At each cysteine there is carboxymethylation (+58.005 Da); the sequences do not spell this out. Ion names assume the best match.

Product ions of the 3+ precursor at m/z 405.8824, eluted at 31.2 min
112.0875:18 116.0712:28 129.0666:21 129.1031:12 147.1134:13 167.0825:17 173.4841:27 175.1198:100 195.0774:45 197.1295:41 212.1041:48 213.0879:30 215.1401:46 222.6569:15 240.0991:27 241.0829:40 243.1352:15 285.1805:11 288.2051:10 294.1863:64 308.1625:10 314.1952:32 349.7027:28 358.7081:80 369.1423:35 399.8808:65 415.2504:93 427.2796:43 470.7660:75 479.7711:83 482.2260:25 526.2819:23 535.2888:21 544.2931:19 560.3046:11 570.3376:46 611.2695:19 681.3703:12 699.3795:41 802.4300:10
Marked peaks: imm. R-NH3 at 112.0875 | y1 at 175.1198 | internal-EL-CO at 215.1401 | y3 2+ at 222.6569 | b2-H2O at 240.0991 | b2-NH3 at 241.0829 | internal-EL at 243.1352 | y4-H2O 2+ at 285.1805 | y4 2+ at 294.1863 | y2-NH3 at 314.1952 | y5-H2O 2+ at 349.7027 | y5 2+ at 358.7081 | b3-H2O at 369.1423 | prec-H2O 3+ at 399.8808 | y6 2+ at 415.2504 | y3-NH3 at 427.2796 | y7-H2O 2+ at 470.7660 | y7 2+ at 479.7711 | b4-H2O at 482.2260 | y8-H2O 2+ at 535.2888 | y8 2+ at 544.2931 | y4-NH3 at 570.3376 | b5-H2O at 611.2695 | y5-NH3 at 699.3795
Best candidate: QEELEE[+14.0157]IRR [very likely, 90%]
PTMs: methylation on E6
Monoisotopic mass: 1214.6255 Da
Bond coverage: 7 of 8
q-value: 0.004
Source protein: Paramyosin (MEDL_24660, A0A8S3RM96)
Organism: Mytilus edulis
Precursor neutral mass: 1214.625 Da

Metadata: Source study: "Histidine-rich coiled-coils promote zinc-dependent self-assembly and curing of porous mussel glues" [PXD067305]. The specimen is from Mytilus edulis. The study examines a histidine-rich mussel foot protein (mefp-12) and its role in zinc-dependent assembly and curing of mussel adhesive plaques. Gel bands of mussel glue proteins were analysed by proteomics to identify proteins. Protein cleavage by trypsin. The instrument was Orbitrap Fusion.